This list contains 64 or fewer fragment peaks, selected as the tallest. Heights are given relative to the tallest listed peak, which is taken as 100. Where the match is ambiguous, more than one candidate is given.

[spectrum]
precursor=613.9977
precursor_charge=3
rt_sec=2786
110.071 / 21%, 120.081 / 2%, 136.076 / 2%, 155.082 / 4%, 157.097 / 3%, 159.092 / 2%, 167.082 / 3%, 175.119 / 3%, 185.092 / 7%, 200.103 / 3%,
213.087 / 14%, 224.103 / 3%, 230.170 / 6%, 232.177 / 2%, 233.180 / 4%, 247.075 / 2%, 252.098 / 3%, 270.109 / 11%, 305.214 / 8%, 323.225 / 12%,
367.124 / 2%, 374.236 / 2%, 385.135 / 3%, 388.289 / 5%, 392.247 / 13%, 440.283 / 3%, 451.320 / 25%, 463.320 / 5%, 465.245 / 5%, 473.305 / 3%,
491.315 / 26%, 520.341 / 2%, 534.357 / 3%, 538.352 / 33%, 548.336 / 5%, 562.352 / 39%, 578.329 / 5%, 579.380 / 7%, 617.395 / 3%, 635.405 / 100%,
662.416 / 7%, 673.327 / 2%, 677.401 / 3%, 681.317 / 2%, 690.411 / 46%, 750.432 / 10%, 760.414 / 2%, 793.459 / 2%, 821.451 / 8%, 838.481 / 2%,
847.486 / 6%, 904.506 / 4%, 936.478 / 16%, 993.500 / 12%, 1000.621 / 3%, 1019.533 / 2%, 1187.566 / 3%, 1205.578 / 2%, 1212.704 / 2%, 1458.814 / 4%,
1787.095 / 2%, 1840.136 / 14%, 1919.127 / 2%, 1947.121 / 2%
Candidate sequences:
- [+304.2071]-SVAQMDGPDPSK[+304.2071] [99%]
Formula: C66[13C]14H132N16[15N]4O26S
Calculated monoisotopic mass: 1838.9693 Da
Peak annotations: int. GP 155.082; int. PS-CO 157.097; int. PS-H2O 167.082; int. PS 185.092; int. AQ 200.103; int. PD 213.087; int. MD 247.075; int. DGP 270.109; cleaved tag 305.214; int. DGPD 385.135; b(1) 392.247; y(1) 451.320; a(2) 463.320; b(2)-H2O 473.305; b(2) 491.315; y(2)-H2O 520.341; a(3) 534.357; y(2) 538.352; b(3) 562.352; y(3)-H2O 617.395; y(3) 635.405; a(4) 662.416; b(4) 690.411; y(4) 750.432; a(5) 793.459; b(5) 821.451; y(5) 847.486; y(6) 904.506; b(6) 936.478; b(7) 993.500; y(7) 1019.533; b(9)-H2O 1187.566; b(9) 1205.578

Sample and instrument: The origin of the sample is Rattus norvegicus. Conditions of this sample: material: hippocampus; time: aged (70 weeks old at start); tmt mix: ethanol gavage and water gavage rats; fraction: 21. Digestion: trypsin. The spectra were recorded on Q Exactive HF.